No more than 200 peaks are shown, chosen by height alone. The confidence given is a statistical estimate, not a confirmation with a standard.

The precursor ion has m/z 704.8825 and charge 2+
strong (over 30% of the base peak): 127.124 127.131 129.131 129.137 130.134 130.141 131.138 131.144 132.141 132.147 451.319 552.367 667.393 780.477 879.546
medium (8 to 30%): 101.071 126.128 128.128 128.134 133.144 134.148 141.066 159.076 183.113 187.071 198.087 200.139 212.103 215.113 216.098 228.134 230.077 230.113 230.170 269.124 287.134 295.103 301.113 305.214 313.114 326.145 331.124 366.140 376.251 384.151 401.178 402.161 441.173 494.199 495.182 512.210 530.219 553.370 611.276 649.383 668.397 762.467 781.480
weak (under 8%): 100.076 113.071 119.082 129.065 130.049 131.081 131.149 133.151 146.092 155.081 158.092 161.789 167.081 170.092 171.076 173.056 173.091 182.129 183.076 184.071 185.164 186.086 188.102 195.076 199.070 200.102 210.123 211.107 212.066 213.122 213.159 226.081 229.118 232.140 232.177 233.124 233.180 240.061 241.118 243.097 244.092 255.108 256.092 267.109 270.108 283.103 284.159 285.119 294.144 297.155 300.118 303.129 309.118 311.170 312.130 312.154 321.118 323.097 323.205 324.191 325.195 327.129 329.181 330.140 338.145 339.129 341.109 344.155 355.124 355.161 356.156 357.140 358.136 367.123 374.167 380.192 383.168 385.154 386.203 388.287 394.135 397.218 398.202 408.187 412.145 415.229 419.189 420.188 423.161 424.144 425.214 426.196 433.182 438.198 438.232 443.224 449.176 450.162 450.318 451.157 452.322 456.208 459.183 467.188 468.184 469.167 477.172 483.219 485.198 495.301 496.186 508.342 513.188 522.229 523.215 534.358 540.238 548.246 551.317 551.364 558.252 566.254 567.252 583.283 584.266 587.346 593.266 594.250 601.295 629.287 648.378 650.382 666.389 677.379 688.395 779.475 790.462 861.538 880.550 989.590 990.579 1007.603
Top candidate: ADGGTQVIDTK(tmtpro), firm, 99%
Calculated monoisotopic mass: 1407.7530 Da
Precursor mass error: -1.8 ppm
Backbone bonds with an ion: 9 of 10
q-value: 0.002
Protein's organism: Homo sapiens
Observed mass: 1407.750 Da
Fragment assignments: 667.393 is y3; 552.367 is y2; 780.477 is y4; 131.144 is tag reporter; 131.138 is tag reporter; 130.141 is tag reporter; 127.124 is tag reporter; 132.147 is tag reporter; 451.319 is y1; 127.131 is tag reporter; 129.137 is tag reporter; 132.141 is tag reporter; 129.131 is tag reporter; 879.546 is y5; 130.134 is tag reporter; 230.113 is int TQ; 134.148 is tag reporter; 128.128 is tag reporter; 126.128 is tag reporter; 384.151 is b5-H2O; 128.134 is tag reporter; 512.210 is b6-H2O; 781.480 is y4 iso1; 133.144 is tag reporter; 200.139 is int QV-CO; 668.397 is y3 iso1; 305.214 is intact tag; 553.370 is y2 iso1; 212.103 is int TQ-H2O; 269.124 is int GTQ-H2O; 187.071 is b2; 101.071 is imm Q; 649.383 is y3-H2O; 228.134 is int QV; 530.219 is b6; 159.076 is a2; 230.077 is int DGG; 402.161 is b5; 331.124 is int DGGT; 216.098 is a3; 762.467 is y4-H2O; 301.113 is b4; 611.276 is b7-H2O; 287.134 is int GTQ; 244.092 is b3; 133.151 is tag reporter; 283.103 is b4-H2O; 880.550 is y5 iso1; 629.287 is b7; 990.579 is y6-NH3; 344.155 is int GGTQ; 329.181 is int TQV; 173.056 is int DG; 452.322 is y1 iso1; 534.358 is y2-H2O; 385.154 is b5-H2O iso1; 185.164 is int VI-CO; 374.167 is a5; 229.118 is int ID; 513.188 is b6-NH3; 1007.603 is y6; 386.203 is int GTQV; 226.081 is b3-H2O; 601.295 is a7; 131.149 is tag reporter; 650.382 is y3-H2O iso1; 311.170 is int TQV-H2O; 861.538 is y5-H2O; 989.590 is y6-H2O; 213.159 is int VI; 495.301 is y6-H2O++

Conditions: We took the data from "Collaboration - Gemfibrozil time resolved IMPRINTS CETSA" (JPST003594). The sample under study is from Homo sapiens. The sample: strain: PC3; fraction: 18. The protease here was trypsin. Instrument: Q Exactive; fragmentation: HCD.